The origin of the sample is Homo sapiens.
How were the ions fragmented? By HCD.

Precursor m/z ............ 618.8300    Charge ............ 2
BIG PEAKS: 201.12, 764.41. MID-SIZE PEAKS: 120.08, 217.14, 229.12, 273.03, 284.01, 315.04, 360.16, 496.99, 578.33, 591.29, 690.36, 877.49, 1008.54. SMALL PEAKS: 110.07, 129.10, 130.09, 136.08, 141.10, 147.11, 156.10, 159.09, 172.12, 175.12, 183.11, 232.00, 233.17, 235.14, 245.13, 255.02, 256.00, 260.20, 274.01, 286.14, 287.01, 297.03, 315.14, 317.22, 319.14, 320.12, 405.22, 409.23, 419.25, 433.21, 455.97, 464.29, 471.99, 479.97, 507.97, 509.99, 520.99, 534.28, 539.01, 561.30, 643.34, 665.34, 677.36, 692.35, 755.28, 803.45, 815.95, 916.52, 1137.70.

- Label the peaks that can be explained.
  147.11 y(1)
260.20 y(2)
317.22 y(3)
464.29 y(4)
578.33 y(5)
764.41 y(6)
877.49 y(7)
1008.54 y(8)
229.12 b(2)
360.16 b(3)
129.10 y(1)-H2O
130.09 y(1)-NH3
561.30 y(5)-NH3
201.12 a(2)
217.14 int(IM-CO)
245.13 int(IM)
319.14 int(NFG)
120.08 Imm-F
159.09 Imm-W

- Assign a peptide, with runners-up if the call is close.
  DIMLWNFGIK (confidence 99%)

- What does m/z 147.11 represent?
  The ion observed at m/z 147.11 is y(1). It represents the last residue (K), charge 1+.